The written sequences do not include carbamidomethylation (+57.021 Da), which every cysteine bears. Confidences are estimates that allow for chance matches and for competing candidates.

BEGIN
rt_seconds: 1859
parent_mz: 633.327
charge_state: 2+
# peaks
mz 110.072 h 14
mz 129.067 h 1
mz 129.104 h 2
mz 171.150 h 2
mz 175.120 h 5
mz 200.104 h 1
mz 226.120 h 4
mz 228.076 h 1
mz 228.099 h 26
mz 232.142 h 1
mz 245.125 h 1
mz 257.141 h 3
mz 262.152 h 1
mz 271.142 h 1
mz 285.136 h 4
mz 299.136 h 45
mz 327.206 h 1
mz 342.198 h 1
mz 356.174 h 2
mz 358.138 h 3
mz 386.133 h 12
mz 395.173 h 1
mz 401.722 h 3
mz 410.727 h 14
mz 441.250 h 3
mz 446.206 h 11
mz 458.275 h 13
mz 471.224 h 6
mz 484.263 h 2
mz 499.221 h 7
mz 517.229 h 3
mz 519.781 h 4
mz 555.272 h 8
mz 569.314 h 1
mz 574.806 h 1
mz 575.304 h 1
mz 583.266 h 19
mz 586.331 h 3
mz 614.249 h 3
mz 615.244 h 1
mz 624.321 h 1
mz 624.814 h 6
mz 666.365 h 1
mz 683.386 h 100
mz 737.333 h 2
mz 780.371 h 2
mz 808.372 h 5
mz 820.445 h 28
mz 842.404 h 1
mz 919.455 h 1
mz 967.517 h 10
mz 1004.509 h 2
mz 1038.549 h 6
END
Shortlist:
- (ac)-GQAFHPQPVSR - 0.99
Formula: C56H84N18O16
Share of listed intensity explained: 88%
Backbone bonds with an ion: 8 of 10
Protein: Leucine-rich repeats and immunoglobulin-like domains protein 1 (LRIG1, Q96JA1)
Location: 944-954
Protein's organism: Homo sapiens
Measured neutral mass: 1264.639 Da
Peak assignments: 110.072 imm H | 175.120 y1 | 200.104 a2 | 226.120 internal PQ | 228.099 b2 | 245.125 y2-17 | 257.141 internal FH-28 | 262.152 y2 | 271.142 a3 | 285.136 internal FH | 299.136 b3 | 342.198 y6^2 | 356.174 internal AFH | 401.722 y7-18^2 | 410.727 y7^2 | 441.250 y4-17 | 446.206 b4 | 458.275 y4 | 484.263 y8^2 | 519.781 y9^2 | 555.272 a5 | 574.806 y10-18^2 | 575.304 y10-18^2 13C | 583.266 b5 | 586.331 y5 | 624.321 p-18^2 | 624.814 p-17^2 | 666.365 y6-17 | 683.386 y6 | 808.372 b7 | 820.445 y7 | 967.517 y8 | 1004.509 b9 | 1038.549 y9

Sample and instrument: organism=Homo sapiens. Digestion enzyme: trypsin. Note that fragmentation was by HCD.